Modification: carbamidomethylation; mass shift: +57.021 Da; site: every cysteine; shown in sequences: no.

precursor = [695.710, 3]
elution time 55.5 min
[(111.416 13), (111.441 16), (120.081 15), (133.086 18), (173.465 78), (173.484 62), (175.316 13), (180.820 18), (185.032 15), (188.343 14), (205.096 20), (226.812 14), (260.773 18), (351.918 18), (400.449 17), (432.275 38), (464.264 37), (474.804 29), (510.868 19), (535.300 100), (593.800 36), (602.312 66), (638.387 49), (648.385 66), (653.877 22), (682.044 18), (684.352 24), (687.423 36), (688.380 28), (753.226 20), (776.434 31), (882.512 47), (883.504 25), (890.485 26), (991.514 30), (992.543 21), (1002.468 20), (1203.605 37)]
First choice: IDKPALPFPDTNQLAAAFR
Match confidence: high, 90%
Mods: none; Theoretical neutral mass: 2084.1055 Da; Share of listed intensity explained: 46%; Backbone bonds with an ion: 8 of 18; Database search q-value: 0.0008; Protein: Alpha-aminoadipate reductase (lys1, B6JWU4); Measured neutral mass: 2084.108 Da; Order not fixed by the main ion series: I1-L6, P7-F8, P9-D10, A16-R19
Annotated peaks: 464.264 -> y4, 535.300 -> y5, 648.385 -> y6, 776.434 -> y7, 890.485 -> y8, 991.514 -> y9, 1203.605 -> y11, 602.312 -> y11++, 638.387 -> b6, 882.512 -> b8, 593.800 -> y11-NH3++, 120.081 -> imm F

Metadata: This one is from Schizosaccharomyces japonicus. Cells lysed in RIPA buffer; biotinylated proteins captured on streptavidin beads, trypsin-digested, desalted on SOLAµ plates; label-free nanoLC-MS/MS (Easy-nLC 1200, 60-min C18 gradient) on Orbitrap Fusion; MaxQuant search. Experimental condition: material: vegetative cells; genotype: parental strain (untagged); treatment: no bait (parental control); extract: streptavidin enrichment of biotinylated proteins. Proteolysis was carried out with trypsin. Measured on Orbitrap Fusion (HCD).